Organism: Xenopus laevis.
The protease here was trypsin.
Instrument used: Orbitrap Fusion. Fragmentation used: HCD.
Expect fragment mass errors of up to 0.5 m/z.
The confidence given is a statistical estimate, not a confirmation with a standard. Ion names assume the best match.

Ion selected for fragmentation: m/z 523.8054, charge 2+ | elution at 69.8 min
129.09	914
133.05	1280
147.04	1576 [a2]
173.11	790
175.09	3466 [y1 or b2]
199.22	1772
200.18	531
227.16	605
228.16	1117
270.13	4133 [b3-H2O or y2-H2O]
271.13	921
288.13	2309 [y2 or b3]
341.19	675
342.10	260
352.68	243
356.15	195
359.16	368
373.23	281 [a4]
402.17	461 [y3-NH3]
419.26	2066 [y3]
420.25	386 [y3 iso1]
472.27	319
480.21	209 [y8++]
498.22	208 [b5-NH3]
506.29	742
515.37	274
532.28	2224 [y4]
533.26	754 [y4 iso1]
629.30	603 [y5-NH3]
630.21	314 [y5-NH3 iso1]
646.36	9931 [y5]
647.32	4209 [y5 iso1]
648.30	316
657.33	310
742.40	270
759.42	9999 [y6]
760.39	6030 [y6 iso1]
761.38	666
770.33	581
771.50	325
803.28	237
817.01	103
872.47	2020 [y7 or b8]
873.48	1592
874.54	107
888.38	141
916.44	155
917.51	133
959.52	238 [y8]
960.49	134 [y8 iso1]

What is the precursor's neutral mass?
Subtract 1.00728 from the m/z and multiply the result by 2: 1045.596 Da.

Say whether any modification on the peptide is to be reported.
None to report.

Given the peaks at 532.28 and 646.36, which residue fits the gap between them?
Subtraction gives 114.08, which matches the residue mass of asparagine (N) (114.04).

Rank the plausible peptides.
{"SSIINLMLR": 0.99}

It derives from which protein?
Exportin-2 (cse1l, Q6GMY9), residues 94 to 102 (other genes whose proteins hold it: 2).

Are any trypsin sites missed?
There are none.